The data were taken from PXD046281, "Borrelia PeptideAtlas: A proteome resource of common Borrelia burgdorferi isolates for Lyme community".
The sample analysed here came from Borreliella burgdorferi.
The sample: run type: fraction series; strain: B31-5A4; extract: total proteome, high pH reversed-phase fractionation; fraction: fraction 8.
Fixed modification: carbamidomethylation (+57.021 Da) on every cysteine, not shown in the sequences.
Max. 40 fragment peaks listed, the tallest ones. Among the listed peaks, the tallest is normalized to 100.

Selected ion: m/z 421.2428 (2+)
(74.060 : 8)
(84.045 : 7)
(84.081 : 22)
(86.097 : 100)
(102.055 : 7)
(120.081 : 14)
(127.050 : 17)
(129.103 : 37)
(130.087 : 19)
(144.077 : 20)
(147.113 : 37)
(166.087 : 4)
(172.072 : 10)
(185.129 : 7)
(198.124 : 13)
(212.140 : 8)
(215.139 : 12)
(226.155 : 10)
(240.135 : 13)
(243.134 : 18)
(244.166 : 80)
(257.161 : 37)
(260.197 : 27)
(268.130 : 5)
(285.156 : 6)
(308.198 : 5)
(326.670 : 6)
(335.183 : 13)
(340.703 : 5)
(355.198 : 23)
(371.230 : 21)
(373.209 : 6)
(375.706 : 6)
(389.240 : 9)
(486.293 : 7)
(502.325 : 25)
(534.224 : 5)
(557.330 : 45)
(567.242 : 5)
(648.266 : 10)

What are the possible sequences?
[Acetyl]-NKAIEPK
Match confidence: firm
Could also be: none

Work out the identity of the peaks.
- immonium E-H2O, 84.05
- immonium K-NH3, 84.08
- immonium L/I, 86.10
- immonium E, 102.06
- y1-H2O, 129.10
- y1-NH3, 130.09
- y1, 147.11
- int. AI, 185.13
- int. IE-CO, 215.14
- y2-H2O, 226.16
- int. IE, 243.13
- y2, 244.17
- a2, 257.16
- b2-NH3, 268.13
- b2, 285.16
- y3-H2O, 355.20
- y3, 373.21
- y4, 486.29
- y5, 557.33

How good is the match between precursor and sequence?
The mass error is +0.6 ppm, as the calculated m/z is 421.2425.

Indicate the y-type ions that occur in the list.
y1, y2, y3, y4 and y5.

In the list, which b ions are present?
b2.